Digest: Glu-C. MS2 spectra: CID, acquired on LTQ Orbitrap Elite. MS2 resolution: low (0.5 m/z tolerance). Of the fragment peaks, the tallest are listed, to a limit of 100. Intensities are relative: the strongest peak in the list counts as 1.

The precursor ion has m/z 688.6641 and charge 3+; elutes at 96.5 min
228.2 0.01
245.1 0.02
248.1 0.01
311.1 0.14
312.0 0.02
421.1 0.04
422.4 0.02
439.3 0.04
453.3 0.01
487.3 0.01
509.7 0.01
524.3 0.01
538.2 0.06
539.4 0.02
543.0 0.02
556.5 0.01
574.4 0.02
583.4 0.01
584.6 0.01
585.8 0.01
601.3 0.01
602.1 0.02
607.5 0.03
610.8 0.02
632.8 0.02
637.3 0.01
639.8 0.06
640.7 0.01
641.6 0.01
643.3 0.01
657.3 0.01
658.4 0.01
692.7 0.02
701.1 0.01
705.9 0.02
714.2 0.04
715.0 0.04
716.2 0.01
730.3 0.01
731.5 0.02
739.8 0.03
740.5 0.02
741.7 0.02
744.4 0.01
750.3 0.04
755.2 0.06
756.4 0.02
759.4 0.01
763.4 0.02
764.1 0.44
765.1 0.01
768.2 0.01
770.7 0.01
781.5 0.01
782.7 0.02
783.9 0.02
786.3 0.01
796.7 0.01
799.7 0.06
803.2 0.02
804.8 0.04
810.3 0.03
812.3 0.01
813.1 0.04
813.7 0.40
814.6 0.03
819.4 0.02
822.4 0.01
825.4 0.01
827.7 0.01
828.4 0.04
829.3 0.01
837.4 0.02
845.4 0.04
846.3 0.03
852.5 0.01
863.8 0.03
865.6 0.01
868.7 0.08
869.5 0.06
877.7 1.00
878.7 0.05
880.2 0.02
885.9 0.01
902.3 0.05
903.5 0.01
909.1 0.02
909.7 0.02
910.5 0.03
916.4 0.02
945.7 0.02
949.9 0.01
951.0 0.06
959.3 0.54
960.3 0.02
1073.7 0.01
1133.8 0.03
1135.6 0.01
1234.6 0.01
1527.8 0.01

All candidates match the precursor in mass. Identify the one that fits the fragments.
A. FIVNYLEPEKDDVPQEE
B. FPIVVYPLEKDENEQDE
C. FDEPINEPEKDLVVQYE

FDEPINEPEKDLVVQYE, labeled C. Matched fragment ions of the b and y series: 10 for A, 11 for B and 17 for C.

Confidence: high
Peak identities:
ion	m/z
y2	311.1
y3-H2O	421.1
y4	538.2
y4 isotope	539.4
y10++	610.8
b12++	714.2
y6	750.3
b13++	764.1
b14++	813.7
b7	845.4
b15-H2O++	868.7
b15++	877.7
y16++ or b16++	959.3